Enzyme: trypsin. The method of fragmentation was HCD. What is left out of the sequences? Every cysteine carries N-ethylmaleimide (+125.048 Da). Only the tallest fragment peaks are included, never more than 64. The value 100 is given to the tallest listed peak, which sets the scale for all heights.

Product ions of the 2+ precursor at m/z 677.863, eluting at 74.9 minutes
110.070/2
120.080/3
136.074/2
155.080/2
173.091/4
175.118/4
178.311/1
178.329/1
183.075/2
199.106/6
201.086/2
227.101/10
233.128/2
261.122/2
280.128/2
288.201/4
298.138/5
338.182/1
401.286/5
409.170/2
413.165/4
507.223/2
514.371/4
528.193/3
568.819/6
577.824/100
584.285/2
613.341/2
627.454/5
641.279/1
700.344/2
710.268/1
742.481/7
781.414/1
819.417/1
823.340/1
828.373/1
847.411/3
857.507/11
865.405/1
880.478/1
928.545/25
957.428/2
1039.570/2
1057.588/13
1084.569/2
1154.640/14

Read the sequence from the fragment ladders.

The precursor's neutral mass is 1353.711 Da, given m/z 677.863 and charge 2+.

y series (read from the C-terminus; start 19.018, water plus a proton):
y1 175.118: +156.100 = R
y2 288.201: +113.083 = L/I
y3 401.286: +113.085 = L/I
y4 514.371: +113.085 = L/I
y5 627.454: +113.083 = L/I
y6 742.481: +115.027 = D
y7 857.507: +115.026 = D
y8 928.545: +71.038 = A
y9 1057.588: +129.043 = E
y10 1154.640: +97.052 = P
Remaining mass between the last y ion and MH+: 200.08 = a gap (could be A + E, in either order)

The b ladder begins at 1.007 (a proton) and is read from the N-terminus:
b2 201.086: +200.079 = a gap (could be A + E, in either order)
b3 298.138: +97.052 = P

Putting the steps together: <200.079>PEADDLLLLR. This is not a full sequence. Each L may be isoleucine.

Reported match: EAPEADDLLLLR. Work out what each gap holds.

200.079: EA, 200.080 by calculation
Its calculated mass is 1353.714 Da, and the precursor gives 1353.711.

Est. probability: 99%
Annotation:
577.824 → y10 2+
928.545 → y8
1154.640 → y10
1057.588 → y9
857.507 → y7
227.101 → PE internal
742.481 → y6
568.819 → y10-H2O 2+
199.106 → PE-CO internal
627.454 → y5
298.138 → b3
401.286 → y3
173.091 → a2
413.165 → PEAD internal
514.371 → y4
288.201 → y2
175.118 → y1
528.193 → PEADD internal
183.075 → b2-H2O
409.170 → b4-H2O
201.086 → b2
1039.570 → y9-H2O
613.341 → y11 2+
280.128 → b3-H2O
641.279 → PEADDL internal
710.268 → b7-H2O
823.340 → b8-H2O